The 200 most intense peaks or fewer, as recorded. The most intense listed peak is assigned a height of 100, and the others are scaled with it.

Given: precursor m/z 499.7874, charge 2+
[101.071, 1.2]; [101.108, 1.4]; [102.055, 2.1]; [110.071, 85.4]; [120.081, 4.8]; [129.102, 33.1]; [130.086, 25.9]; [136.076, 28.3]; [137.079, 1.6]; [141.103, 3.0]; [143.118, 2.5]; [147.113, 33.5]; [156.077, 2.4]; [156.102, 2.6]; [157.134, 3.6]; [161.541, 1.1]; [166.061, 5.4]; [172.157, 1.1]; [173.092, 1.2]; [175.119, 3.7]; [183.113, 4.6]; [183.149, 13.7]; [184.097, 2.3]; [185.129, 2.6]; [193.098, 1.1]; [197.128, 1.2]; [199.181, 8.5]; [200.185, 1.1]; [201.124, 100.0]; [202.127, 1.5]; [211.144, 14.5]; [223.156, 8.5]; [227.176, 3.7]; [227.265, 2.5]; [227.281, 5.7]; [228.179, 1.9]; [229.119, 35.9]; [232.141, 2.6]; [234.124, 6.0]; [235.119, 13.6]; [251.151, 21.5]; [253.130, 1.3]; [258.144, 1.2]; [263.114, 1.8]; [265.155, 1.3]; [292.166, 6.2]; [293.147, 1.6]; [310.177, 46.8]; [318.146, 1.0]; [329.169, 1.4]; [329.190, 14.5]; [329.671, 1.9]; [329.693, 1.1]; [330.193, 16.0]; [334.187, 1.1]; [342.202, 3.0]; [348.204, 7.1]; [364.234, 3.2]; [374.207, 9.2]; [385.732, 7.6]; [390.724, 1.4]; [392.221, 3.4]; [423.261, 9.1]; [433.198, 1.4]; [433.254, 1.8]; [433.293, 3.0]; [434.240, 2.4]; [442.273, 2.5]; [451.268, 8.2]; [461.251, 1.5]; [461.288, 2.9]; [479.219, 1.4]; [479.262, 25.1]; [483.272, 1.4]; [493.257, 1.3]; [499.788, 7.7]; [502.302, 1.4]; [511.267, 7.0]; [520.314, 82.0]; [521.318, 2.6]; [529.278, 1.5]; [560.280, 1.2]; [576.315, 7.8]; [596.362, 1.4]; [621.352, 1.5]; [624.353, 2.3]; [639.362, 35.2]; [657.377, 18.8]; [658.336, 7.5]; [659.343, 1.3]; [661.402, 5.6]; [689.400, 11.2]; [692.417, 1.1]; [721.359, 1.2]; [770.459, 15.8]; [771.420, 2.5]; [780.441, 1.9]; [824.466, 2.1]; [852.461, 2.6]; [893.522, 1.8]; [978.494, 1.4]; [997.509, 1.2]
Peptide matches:
- DLLHPIYK (0.99)
Modifications: none
Calculated mass: 997.5597 Da
Mass error: +0.6 ppm
Bond coverage: 7 of 7
Observed mass: 997.560 Da
Peaks accounted for:
201.124	a2
110.071	imm. H
520.314	y4
310.177	y2
229.119	b2
147.113	y1
129.102	y1-H2O
136.076	imm. Y
130.086	y1-NH3
479.262	b4
251.151	int LH
657.377	y5
770.459	y6
329.190	y5++
211.144	int PI
183.149	int PI-CO
235.119	int HP
689.400	b6
374.207	int PIY
423.261	y3
199.181	int LL-CO
223.156	int LH-CO
451.268	a4
576.315	b5
499.788	p++
385.732	y6++
348.204	int LHP
511.267	int HPIY
292.166	y2-H2O
661.402	a6
227.176	int LL
364.234	int LLH
342.202	b3
461.288	int LLHP
521.318	y4 iso1
852.461	b7
442.273	y7++
824.466	a7
137.079	imm. Y iso1
293.147	y2-NH3
202.127	a2 iso1
461.251	b4-H2O
502.302	y4-H2O
101.108	imm. K
200.185	int LL-CO iso1
329.693	y5++ iso1

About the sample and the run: The digestion used trypsin. Ions fragmented via HCD.